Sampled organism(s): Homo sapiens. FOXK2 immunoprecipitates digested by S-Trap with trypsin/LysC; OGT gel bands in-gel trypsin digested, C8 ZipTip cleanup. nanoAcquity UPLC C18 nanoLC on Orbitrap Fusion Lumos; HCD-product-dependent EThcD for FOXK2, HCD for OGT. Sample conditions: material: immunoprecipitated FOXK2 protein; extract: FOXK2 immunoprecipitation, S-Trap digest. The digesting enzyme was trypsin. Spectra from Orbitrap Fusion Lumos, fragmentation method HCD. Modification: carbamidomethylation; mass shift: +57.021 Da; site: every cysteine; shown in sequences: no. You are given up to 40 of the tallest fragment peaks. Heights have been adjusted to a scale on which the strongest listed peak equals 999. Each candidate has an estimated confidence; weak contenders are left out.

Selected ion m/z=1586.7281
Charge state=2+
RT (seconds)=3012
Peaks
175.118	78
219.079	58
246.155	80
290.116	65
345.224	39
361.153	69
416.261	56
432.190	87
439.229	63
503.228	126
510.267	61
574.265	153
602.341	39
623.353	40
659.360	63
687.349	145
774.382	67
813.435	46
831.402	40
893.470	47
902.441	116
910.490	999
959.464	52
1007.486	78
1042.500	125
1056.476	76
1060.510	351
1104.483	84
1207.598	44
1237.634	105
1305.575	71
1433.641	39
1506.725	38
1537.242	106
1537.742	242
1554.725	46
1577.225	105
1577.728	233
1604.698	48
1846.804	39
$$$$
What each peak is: 175.12 -> y1+, 246.16 -> y2+, 345.22 -> y3+, 416.26 -> y4+, 602.34 -> y5+, 659.36 -> y6+, 813.44 -> y8+, 910.49 -> y9+, 1305.58 -> y14+, 1433.64 -> y16+, 1604.70 -> y19+, 1846.80 -> y23+, 1056.48 -> y26++, 219.08 -> b2+, 290.12 -> b3+, 361.15 -> b4+, 432.19 -> b5+, 503.23 -> b6+, 574.27 -> b7+, 687.35 -> b8+, 774.38 -> b9+, 831.40 -> b10+, 902.44 -> b11+, 959.46 -> b12+, 1060.51 -> b13+, 893.47 -> y9-NH3+, 1207.60 -> y14-H3PO4+, 1506.73 -> y19-H3PO4+, 1007.49 -> y26-H3PO4++, 439.23 -> b6-CH4SO+, 510.27 -> b7-CH4SO+, 623.35 -> b8-CH4SO+, 1042.50 -> b13-H2O+, 1537.24 -> p-H3PO4++, 1577.23 -> p-H2O++, 1537.74 -> p-H3PO4++ isotope, 1577.73 -> p-H2O++ isotope
Peptide: M[Oxidation]AAAAAALSGAGTPPAGGGAGGGGAGGGGS[Phospho]PPGGWAVAR via the M+1 peak [99%]
Chemical formula: C129H204N43O47PS
Calculated monoisotopic mass: 3170.4353 Da
Share of listed intensity explained: 95%
Precursor neutral mass: 3171.442 Da (M+1 peak)
Stretches of unproven order: M1-A2, P14-A16, G17-A20, G24-A25, G26-S30, P32-G33